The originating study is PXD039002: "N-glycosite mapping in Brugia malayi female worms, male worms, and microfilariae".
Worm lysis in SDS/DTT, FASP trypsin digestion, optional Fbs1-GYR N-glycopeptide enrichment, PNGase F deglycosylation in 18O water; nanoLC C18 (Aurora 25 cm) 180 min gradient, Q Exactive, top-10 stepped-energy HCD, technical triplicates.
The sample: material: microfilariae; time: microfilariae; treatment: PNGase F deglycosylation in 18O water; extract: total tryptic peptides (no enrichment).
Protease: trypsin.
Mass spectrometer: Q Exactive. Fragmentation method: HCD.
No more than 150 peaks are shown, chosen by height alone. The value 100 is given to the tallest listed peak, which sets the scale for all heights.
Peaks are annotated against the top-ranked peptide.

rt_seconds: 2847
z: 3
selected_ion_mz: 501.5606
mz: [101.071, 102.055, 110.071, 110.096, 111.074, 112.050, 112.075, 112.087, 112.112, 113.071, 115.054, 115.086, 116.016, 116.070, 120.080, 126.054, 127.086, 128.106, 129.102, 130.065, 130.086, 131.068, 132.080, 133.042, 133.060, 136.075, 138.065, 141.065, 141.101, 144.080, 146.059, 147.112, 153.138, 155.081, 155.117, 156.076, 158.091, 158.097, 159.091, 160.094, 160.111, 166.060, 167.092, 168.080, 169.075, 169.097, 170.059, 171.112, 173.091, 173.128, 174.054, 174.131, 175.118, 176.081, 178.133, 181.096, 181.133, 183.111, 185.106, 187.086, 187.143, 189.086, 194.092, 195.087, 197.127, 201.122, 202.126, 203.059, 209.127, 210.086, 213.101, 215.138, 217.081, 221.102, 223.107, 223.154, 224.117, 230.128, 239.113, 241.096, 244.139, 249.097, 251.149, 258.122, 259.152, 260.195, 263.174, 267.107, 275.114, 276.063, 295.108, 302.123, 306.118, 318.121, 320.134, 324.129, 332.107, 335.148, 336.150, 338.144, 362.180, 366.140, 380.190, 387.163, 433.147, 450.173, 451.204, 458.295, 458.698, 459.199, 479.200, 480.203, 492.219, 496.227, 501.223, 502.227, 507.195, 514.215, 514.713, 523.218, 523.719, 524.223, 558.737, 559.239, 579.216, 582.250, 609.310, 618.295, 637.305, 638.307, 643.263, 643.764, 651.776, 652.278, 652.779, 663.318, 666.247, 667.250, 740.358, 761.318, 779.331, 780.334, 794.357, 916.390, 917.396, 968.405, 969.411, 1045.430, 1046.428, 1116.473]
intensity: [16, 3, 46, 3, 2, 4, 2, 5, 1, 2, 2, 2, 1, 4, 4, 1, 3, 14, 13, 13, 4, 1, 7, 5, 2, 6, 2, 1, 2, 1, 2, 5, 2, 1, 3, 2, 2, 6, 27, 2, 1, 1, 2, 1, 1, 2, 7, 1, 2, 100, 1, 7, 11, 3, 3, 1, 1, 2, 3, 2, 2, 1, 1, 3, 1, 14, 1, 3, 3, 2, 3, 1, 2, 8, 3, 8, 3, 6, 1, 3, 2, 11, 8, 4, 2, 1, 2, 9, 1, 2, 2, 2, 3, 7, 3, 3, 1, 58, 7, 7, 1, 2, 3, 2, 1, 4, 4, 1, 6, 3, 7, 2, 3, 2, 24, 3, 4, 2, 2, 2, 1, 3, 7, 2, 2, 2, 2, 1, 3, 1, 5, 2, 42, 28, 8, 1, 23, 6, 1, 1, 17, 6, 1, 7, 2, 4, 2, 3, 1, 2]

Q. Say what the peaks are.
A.
  173.128 a(2)
  335.148 y(2)
  110.071 immonium H
  651.776 y(10)^2+
  652.278 y(10)^2+ iso1
  159.091 immonium W
  666.247 y(5)
  779.331 y(6)
  201.122 b(2)
  249.097 int. EH-18
  175.118 y(1)
  267.107 int. EH
  652.779 y(10)^2+ iso2
  251.149 int. HL
  223.154 int. HL-28
  338.144 int. AEH
  174.131 a(2) iso1
  558.737 y(9)^2+
  916.390 y(7)
  318.121 y(2)-17
  336.150 y(2) iso1
  458.698 y(7)^2+
  667.250 y(5) iso1
  230.128 int. WA-28
  780.334 y(6) iso1
  133.042 immonium C(cam)
  112.087 immonium R-17
  643.263 y(10)-17^2+
  258.122 int. WA
  450.173 y(3)
  320.134 int. AEH-18
  524.223 int. WAEH
  1045.430 y(8)
  102.055 immonium E
  380.190 int. EHL
  459.199 y(7)^2+ iso1
  160.094 immonium W iso1
  559.239 y(9)^2+ iso1
  579.216 y(4)
  917.396 y(7) iso1
  643.764 y(10)-17^2+ iso1
  158.091 y(1)-17
  523.218 y(8)^2+
  514.215 y(8)-18^2+
  111.074 immonium H iso1
  217.081 int. SE
  1116.473 y(9)
  276.063 int. DC[+57.0215]
  183.111 b(2)-18
  514.713 y(8)-18^2+ iso1
  387.163 int. WAE
  433.147 y(3)-17
  189.086 int. SE-28
  332.107 int. SED
  523.719 y(8)^2+ iso1
  239.113 int. EH-28
  362.180 int. EHL-18
  761.318 y(6)-18
  168.080 y(2)^2+
  1046.428 y(8) iso1
  202.126 b(2) iso1

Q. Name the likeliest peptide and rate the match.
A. TVWAEHLSEDC[+57.0215]R, probability 99%